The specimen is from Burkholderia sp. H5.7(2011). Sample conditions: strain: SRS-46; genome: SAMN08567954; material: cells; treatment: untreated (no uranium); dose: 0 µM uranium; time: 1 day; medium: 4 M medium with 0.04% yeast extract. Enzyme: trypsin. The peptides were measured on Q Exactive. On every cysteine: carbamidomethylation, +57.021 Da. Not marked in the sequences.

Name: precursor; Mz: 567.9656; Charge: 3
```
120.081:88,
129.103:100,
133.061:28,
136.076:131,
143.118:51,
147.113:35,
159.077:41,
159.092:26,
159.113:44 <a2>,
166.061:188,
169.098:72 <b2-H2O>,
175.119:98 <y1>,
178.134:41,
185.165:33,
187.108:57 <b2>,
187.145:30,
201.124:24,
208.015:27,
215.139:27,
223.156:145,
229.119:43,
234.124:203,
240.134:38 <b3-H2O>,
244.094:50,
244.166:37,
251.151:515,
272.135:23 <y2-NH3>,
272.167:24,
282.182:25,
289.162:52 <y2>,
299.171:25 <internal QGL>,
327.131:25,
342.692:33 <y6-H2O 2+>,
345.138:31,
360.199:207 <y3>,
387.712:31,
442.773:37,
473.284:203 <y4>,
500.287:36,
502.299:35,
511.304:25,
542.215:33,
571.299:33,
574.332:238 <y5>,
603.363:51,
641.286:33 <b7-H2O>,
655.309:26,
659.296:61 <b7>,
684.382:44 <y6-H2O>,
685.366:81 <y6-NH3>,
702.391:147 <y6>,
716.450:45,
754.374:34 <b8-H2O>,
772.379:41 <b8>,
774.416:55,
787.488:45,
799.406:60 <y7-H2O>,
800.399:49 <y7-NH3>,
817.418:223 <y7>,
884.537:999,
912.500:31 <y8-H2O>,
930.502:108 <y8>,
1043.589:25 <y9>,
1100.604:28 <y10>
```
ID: VSASEQGLLDQTLANR [firm]
Formula: C70H120N22O27 | Theoretical neutral mass: 1700.8693 Da | Matched intensity: 38% | Bonds covered: 11 of 15 | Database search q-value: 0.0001 | Neutral mass: 1700.875 Da